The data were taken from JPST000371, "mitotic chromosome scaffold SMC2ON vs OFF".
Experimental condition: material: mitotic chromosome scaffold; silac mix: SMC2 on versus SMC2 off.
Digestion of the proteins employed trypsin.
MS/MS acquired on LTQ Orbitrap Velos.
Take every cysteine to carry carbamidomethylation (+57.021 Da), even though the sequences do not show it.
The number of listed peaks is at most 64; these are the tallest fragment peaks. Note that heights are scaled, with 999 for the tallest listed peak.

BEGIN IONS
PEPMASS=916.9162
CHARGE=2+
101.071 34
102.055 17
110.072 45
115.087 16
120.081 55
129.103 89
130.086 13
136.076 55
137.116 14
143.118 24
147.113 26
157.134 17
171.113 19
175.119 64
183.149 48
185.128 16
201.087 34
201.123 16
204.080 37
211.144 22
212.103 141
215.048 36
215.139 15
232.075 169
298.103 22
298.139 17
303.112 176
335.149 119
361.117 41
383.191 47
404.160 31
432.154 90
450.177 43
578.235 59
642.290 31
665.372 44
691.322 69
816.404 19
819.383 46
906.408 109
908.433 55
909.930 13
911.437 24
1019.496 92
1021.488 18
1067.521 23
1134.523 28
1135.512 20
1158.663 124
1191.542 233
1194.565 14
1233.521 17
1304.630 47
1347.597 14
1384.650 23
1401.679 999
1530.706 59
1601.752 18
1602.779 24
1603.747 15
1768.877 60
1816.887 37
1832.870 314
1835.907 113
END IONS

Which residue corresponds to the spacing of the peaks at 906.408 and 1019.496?
The separation is 113.088, consistent with leucine or isoleucine (L/I) at residue mass 113.084.

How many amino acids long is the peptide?
Residue count: 16.

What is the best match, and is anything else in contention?
ACAEPLGDLSQLQDCR
Probability: 99%
Alternatives: n/a

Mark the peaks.
175.119 -> y1 +R | 335.149 -> y2 +C | 450.177 -> y3 +D | 578.235 -> y4 +Q | 691.322 -> y5 +L | 819.383 -> y6 +Q | 906.408 -> y7 +S | 1019.496 -> y8 +L | 1134.523 -> y9 +D | 1191.542 -> y10 +G | 1304.630 -> y11 +L | 1401.679 -> y12 +P | 1530.706 -> y13 +E | 1601.752 -> y14 +A | 232.075 -> b2 +AC | 303.112 -> b3 +A | 432.154 -> b4 +E | 642.290 -> b6 +PL | 1384.650 -> y12-NH3 | 204.080 -> a2 | 404.160 -> a4 | 143.118 -> int LG-CO | 171.113 -> int LG | 183.149 -> int PL-CO | 201.087 -> int AE | 201.123 -> int LS | 211.144 -> int PL | 298.139 -> int AEP | 361.117 -> int CAE | 383.191 -> int PLGD | 101.071 -> immonium Q | 102.055 -> immonium E

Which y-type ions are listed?
y1, y2, y3, y4, y5, y6, y7, y8, y9, y10, y11, y12, y13 and y14.

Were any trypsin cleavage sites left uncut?
It has none.

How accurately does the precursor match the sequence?
The m/z should be 916.9169 in theory, so the error is -0.8 ppm.

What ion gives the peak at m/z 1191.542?
m/z 1191.542 is labelled y10, which refers to the last 10 residues (GDLSQLQDCR), charge 1+.